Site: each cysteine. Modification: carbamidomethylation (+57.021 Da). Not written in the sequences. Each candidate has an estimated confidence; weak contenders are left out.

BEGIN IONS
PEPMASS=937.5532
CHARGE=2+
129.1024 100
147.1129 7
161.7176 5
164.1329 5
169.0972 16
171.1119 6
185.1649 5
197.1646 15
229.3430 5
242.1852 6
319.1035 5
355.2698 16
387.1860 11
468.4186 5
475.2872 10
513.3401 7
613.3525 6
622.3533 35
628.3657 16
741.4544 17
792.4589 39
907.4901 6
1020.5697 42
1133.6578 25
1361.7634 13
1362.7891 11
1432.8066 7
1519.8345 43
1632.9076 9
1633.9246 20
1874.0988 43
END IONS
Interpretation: KILSADIILDGIFGTGIK - 0.99
Mods: none
Calculated mass: 1873.0925 Da
Backbone bonds with an ion: 12 of 17
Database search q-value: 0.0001
Protein: NAD(P)H-hydrate epimerase (nnrE, A0A060HGH1)
Measured neutral mass: 1873.092 Da
Peaks accounted for: y(1)-H2O 129.10 | y(1) 147.11 | internal-GI 171.11 | b(2) 242.19 | b(3) 355.27 | internal-LSAD 387.19 | y(5) 475.29 | b(5) 513.34 | y(6) 622.35 | b(6) 628.37 | b(7) 741.45 | y(8) 792.46 | y(9) 907.49 | y(10) 1020.57 | y(11) 1133.66 | y(13) 1361.76 | y(14) 1432.81 | y(15) 1519.83 | y(16) 1632.91 | prec 1874.10

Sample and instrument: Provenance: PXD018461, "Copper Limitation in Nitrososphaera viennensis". The sample under study is from Nitrososphaera viennensis EN76. Recorded for this sample: strain: EN76; material: cells; treatment: copper limitation (TETA chelator); time: 13 days; extract: TRIzol protein extract. enzyme=trypsin. Data were collected on Q Exactive Plus. These are deconvoluted peaks, so an ion of higher charge, the precursor included, can appear at its 1+ m/z.